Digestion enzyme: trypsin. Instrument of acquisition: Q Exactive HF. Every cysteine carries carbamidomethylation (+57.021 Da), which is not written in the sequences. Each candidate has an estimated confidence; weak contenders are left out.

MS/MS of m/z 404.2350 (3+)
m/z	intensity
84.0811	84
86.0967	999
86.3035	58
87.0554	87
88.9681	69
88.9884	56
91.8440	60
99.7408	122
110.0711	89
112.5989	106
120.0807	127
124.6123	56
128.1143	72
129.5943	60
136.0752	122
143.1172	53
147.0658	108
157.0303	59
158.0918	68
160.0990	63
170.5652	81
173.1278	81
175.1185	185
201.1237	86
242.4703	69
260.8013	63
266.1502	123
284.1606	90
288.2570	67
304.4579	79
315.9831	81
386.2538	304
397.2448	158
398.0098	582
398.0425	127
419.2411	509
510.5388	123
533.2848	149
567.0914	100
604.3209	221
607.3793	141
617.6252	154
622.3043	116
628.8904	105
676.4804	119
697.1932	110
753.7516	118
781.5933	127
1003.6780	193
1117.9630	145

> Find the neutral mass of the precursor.
1209.683 Da, the result of (m/z minus 1.00728) times 3.

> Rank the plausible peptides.
1) IPSVPIANPFR (99%)

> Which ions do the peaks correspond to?
86.0967 immonium L/I; 419.2411 y3; 604.3209 y5; 175.1185 y1; 397.2448 b4; 533.2848 y4; 607.3793 b6; 120.0807 immonium F; 266.1502 internal PSV-H2O; 284.1606 internal PSV; 87.0554 immonium N; 158.0918 y1-NH3

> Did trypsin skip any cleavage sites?
The peptide contains none.

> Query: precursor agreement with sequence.
Taking 404.2363 as the calculated m/z, the error equals -3.2 ppm.

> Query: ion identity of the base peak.
m/z 86.0967 represents immonium L/I, namely the immonium ion of leucine or isoleucine.